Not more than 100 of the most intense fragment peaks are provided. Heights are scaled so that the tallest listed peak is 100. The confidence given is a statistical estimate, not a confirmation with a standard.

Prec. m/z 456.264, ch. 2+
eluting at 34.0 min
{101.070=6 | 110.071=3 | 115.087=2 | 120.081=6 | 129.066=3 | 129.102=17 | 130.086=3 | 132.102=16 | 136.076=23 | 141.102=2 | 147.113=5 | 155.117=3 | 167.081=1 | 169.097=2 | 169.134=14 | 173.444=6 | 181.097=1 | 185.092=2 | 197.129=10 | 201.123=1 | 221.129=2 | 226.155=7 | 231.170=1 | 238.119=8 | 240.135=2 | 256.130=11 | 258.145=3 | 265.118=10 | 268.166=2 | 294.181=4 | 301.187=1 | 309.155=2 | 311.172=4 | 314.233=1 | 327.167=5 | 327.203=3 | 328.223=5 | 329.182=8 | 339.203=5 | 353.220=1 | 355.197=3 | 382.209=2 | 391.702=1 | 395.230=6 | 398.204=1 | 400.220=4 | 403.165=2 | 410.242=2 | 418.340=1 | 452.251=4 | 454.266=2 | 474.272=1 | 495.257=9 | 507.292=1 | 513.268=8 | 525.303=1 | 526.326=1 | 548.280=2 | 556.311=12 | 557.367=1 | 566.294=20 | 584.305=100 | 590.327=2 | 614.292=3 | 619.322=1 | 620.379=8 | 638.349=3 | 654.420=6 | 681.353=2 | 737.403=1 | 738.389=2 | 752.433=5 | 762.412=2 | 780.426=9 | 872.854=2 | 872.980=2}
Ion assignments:
132.102 y1
231.170 y2
328.223 y3
258.145 b2
329.182 b3
513.268 b5
584.305 b6
681.353 b7
780.426 b8
240.135 b2-H2O
311.172 b3-H2O
495.257 b5-H2O
566.294 b6-H2O
762.412 b8-H2O
301.187 a3
556.311 a6
752.433 a8
141.102 internal AP-CO
167.081 internal PS-H2O
169.097 internal AP
169.134 internal PV-CO
185.092 internal PS
197.129 internal PV
238.119 internal APS-H2O
256.130 internal APS
268.166 internal APV
327.167 internal APSA
355.197 internal SAPV
452.251 internal PSAPV
Proposed peptide: KEAPSAPVI 99%
PTMs: none; Cleavages seen: 6 of 8; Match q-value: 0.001; Precursor neutral mass: 910.513 Da; Order not fixed by the main ion series: K1-E2, P4-S5

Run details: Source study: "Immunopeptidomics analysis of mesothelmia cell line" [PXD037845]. The sample derives from Homo sapiens. Data were acquired on peptides that had not been treated with a protease. Note that the instrument was Orbitrap Fusion.